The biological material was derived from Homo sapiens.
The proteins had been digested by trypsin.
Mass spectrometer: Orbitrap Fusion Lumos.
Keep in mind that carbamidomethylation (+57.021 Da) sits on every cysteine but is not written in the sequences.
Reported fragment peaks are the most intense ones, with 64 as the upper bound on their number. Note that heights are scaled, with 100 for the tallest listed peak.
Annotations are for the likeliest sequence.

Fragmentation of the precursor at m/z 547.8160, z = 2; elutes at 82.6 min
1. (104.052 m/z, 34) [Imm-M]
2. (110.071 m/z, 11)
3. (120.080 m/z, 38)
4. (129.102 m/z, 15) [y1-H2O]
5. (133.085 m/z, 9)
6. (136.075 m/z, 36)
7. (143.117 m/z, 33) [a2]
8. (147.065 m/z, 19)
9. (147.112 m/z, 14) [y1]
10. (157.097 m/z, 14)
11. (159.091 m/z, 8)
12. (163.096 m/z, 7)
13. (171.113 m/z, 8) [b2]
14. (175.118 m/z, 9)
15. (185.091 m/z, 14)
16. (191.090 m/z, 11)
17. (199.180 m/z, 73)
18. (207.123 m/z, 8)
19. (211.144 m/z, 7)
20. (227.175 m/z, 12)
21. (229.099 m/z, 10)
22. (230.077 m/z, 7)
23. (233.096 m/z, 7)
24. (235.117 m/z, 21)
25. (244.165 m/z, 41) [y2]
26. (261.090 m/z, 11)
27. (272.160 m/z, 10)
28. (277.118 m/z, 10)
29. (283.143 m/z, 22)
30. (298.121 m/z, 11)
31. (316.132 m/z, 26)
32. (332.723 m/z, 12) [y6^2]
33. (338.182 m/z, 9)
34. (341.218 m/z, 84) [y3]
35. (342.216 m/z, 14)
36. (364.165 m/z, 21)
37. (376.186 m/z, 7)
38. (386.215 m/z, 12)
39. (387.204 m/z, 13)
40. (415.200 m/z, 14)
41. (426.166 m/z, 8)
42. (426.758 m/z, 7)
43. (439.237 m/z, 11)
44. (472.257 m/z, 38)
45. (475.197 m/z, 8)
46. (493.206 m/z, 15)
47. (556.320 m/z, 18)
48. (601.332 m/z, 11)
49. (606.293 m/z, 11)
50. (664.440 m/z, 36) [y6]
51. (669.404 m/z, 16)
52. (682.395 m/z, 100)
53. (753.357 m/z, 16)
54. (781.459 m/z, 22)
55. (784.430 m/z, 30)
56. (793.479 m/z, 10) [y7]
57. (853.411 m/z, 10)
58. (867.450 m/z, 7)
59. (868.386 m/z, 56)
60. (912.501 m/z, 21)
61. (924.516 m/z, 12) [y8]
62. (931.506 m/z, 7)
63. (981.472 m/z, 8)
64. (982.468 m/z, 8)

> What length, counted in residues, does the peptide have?
10 residues long.

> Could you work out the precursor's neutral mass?
In daltons, 1093.617, from (m/z − 1.00728) × 2.

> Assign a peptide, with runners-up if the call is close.
GLMEPLLPPK, probability 0.99

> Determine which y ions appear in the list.
y1, y2, y3, y6, y7 and y8.

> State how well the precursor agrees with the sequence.
m/z (calc) = 547.8176; error = -2.8 ppm.

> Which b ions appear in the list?
b2.